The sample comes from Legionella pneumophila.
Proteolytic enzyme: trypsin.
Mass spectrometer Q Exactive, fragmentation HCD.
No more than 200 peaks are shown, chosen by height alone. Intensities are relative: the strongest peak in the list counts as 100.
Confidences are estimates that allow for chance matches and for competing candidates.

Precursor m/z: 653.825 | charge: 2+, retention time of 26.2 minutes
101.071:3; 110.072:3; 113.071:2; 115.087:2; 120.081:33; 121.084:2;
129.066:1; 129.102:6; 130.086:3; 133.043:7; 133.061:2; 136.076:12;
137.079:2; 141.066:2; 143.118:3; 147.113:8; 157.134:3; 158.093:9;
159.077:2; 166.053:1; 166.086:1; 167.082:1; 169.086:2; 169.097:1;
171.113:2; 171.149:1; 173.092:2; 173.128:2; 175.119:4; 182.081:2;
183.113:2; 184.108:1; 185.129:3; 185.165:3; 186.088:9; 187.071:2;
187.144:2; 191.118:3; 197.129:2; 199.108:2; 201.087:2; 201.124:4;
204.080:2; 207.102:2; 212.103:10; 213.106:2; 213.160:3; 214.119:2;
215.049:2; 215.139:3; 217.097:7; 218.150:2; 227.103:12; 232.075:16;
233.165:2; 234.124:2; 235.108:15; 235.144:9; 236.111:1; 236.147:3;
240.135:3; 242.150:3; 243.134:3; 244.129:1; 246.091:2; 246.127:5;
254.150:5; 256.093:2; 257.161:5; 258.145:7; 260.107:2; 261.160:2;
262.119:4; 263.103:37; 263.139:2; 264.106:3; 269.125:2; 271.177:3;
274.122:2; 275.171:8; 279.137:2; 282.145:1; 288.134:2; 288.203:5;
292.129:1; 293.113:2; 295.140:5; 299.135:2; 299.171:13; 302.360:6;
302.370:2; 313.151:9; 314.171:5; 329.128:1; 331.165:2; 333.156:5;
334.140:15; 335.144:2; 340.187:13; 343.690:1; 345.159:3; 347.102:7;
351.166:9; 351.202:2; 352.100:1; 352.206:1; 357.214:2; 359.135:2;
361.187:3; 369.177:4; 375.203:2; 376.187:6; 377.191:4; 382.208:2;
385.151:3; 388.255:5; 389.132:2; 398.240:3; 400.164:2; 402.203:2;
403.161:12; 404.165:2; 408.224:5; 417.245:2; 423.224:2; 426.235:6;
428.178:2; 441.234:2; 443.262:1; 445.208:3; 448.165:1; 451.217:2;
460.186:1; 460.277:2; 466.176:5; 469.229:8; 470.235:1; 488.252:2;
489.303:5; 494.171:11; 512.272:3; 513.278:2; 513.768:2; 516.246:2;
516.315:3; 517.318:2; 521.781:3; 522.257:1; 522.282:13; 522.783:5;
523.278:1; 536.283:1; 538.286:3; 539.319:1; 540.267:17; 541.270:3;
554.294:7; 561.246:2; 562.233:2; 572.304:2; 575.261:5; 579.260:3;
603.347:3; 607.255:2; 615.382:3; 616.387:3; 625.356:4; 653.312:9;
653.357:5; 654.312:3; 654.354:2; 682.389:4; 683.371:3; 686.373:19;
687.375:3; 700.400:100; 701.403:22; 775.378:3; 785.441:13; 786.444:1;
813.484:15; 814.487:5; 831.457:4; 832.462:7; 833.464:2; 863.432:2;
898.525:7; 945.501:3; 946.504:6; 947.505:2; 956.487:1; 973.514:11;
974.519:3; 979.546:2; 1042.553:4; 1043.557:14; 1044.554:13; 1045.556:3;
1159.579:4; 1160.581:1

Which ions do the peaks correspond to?
101.071 imm(Q), 120.081 imm(F), 121.084 imm(F) isotope, 129.102 y1-H2O, 130.086 y1-NH3, 133.043 imm(C(cam)), 147.113 y1, 235.108 a2, 236.111 a2 isotope, 257.161 y2-H2O, 258.145 y2-NH3, 263.103 b2, 264.106 b2 isotope, 275.171 y2, 295.140 internal PNT-H2O, 313.151 internal PNT, 334.140 b3, 335.144 b3 isotope, 345.159 internal AC[Carbamidomethyl]I, 347.102 internal DAC[Carbamidomethyl], 388.255 y3, 398.240 y7-H2O²⁺, 426.235 internal IPNT, 460.186 internal DAC[Carbamidomethyl]I, 466.176 a4, 489.303 y4, 494.171 b4, 554.294 internal PNTIQ, 579.260 a5, 603.347 y5, 607.255 b5, 682.389 y6-H2O, 683.371 y6-NH3, 700.400 y6, 701.403 y6 isotope, 813.484 y7, 814.487 y7 isotope, 956.487 y8-NH3, 973.514 y8, 974.519 y8 isotope, 1159.579 y10, 1160.581 y10 isotope

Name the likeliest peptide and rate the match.
FDAC[Carbamidomethyl]IPNTIQK
Estimated probability: 0.99

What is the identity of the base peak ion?
Ion: y6. m/z: 700.400. Corresponds to the last 6 residues (PNTIQK), charge 1+.

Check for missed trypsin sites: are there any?
Zero.

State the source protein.
Lpg2912 family Dot/Icm T4SS effector (JBJ86_03715, A0AAN5PHT4), residues 402 to 412; it is shared, with other genes numbering 2.